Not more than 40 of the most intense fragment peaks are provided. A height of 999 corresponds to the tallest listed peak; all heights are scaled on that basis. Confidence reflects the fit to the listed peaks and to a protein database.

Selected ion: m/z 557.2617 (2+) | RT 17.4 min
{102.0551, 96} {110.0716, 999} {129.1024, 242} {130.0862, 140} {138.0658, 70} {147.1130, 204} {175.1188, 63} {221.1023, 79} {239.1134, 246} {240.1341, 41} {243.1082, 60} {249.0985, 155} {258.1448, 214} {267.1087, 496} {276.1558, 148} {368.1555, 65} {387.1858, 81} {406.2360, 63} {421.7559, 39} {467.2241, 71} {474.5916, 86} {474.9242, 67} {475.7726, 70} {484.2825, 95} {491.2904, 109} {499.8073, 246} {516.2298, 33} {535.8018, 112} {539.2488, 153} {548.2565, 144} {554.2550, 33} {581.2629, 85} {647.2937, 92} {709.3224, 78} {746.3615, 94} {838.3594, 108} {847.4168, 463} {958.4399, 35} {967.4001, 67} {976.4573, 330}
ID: HETVNQEEK
Estimated probability: 99%
Alternative assignments: none close
Taxon: Homo sapiens | Neutral mass: 1112.509 Da | Residues whose order the peaks leave open: none
Interpreted peaks:
{102.0551, 96} [Imm-E] {110.0716, 999} [Imm-H] {129.1024, 242} [y1-18] {130.0862, 140} [y1-17] {138.0658, 70} [n/a] {147.1130, 204} [y1] {175.1188, 63} [n/a] {221.1023, 79} [n/a] {239.1134, 246} [a2] {240.1341, 41} [n/a] {243.1082, 60} [NQ internal] {249.0985, 155} [b2-18] {258.1448, 214} [y2-18] {267.1087, 496} [b2] {276.1558, 148} [y2] {368.1555, 65} [b3] {387.1858, 81} [y3-18] {406.2360, 63} [n/a] {421.7559, 39} [n/a] {467.2241, 71} [b4] {474.5916, 86} [n/a] {474.9242, 67} [n/a] {475.7726, 70} [n/a] {484.2825, 95} [n/a] {491.2904, 109} [n/a] {499.8073, 246} [n/a] {516.2298, 33} [y4-17] {535.8018, 112} [n/a] {539.2488, 153} [n/a] {548.2565, 144} [parent-18^2+] {554.2550, 33} [n/a] {581.2629, 85} [b5] {647.2937, 92} [y5] {709.3224, 78} [b6] {746.3615, 94} [y6] {838.3594, 108} [b7] {847.4168, 463} [y7] {958.4399, 35} [y8-18] {967.4001, 67} [b8] {976.4573, 330} [y8]

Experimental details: The sample originates from Homo sapiens. Sample details: material: cell line; strain: SNU119. Digested with trypsin. Method used for fragmentation: HCD.